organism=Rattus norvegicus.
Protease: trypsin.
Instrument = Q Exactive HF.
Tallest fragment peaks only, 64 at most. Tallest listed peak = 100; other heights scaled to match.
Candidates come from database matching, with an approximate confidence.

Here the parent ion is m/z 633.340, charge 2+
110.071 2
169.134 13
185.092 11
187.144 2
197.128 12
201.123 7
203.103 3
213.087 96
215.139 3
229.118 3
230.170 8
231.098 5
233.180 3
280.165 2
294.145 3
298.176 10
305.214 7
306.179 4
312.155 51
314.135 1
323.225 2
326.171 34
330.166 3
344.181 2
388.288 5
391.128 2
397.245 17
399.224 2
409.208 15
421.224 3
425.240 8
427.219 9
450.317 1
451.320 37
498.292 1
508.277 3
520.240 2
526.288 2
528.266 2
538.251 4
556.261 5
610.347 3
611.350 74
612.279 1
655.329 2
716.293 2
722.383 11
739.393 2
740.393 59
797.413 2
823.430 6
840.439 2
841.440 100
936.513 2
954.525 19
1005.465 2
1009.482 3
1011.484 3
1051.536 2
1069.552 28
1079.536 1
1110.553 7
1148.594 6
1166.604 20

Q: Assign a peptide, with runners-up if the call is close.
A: VPDITEC[Carbamidomethyl]K[TMTpro] (confidence 99%)

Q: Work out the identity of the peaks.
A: a2 at 169.134, internal-PD-CO at 185.092, internal-IT-CO at 187.144, b2 at 197.128, internal-DI-CO at 201.123, internal-TE-CO at 203.103, internal-PD at 213.087, internal-IT at 215.139, internal-DI at 229.118, internal-TE at 231.098, b3-H2O at 294.145, cleaved tag at 305.214, b3 at 312.155, internal-PDI at 326.171, internal-DIT at 330.166, internal-ITE at 344.181, internal-TEC[Carbamidomethyl] at 391.128, a4 at 397.245, y4²⁺ at 421.224, b4 at 425.240, internal-PDIT at 427.219, y1 at 451.320, a5 at 498.292, b5-H2O at 508.277, b5 at 526.288, internal-PDITE at 556.261, y2 at 611.350, b6 at 655.329, internal-PDITEC[Carbamidomethyl] at 716.293, y3-H2O at 722.383, y3 at 740.393, y4-H2O at 823.430, y4 at 841.440, y5-H2O at 936.513, y5 at 954.525, y6-H2O at 1051.536, y6 at 1069.552, y7-H2O at 1148.594, y7 at 1166.604